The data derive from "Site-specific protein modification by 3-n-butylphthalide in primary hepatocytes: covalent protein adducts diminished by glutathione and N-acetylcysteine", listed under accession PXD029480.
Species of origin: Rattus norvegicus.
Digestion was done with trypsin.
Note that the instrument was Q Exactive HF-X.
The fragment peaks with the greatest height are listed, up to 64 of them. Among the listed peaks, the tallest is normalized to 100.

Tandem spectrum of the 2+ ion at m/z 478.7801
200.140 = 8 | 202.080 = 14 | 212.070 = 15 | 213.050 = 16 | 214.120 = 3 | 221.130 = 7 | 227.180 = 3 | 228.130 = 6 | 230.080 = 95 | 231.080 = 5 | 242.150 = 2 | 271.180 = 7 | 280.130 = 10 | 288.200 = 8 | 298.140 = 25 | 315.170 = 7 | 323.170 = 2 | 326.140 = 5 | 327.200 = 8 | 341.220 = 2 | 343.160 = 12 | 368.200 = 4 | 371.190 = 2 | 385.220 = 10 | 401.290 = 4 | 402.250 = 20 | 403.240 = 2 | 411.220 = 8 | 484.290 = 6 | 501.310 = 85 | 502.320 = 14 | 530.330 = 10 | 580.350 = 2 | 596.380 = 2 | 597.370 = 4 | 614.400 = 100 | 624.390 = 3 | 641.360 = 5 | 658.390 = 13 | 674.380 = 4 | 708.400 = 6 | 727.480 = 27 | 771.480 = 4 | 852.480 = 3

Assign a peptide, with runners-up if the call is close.
1. DNILVNLR | near certain, 99%

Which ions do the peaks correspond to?
y2 at 288.20, y3 at 402.25, y4 at 501.31, y5 at 614.40, y6 at 727.48, b2 at 230.08, b3 at 343.16, y2-NH3 at 271.18, y3-NH3 at 385.22, y4-NH3 at 484.29, y5-NH3 at 597.37, b2-H2O at 212.07, b2-NH3 at 213.05, b3-NH3 at 326.14, a2 at 202.08, a3 at 315.17, int VN at 214.12, int LVN at 327.20, int NIL at 341.22

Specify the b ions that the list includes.
b2 and b3.

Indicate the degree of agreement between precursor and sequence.
That is an error of +0.6 ppm, since the calculated m/z is 478.7798.

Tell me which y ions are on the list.
y2, y3, y4, y5 and y6.

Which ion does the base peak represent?
That peak, m/z 614.400, is y5: the last 5 residues (LVNLR), charge 1+.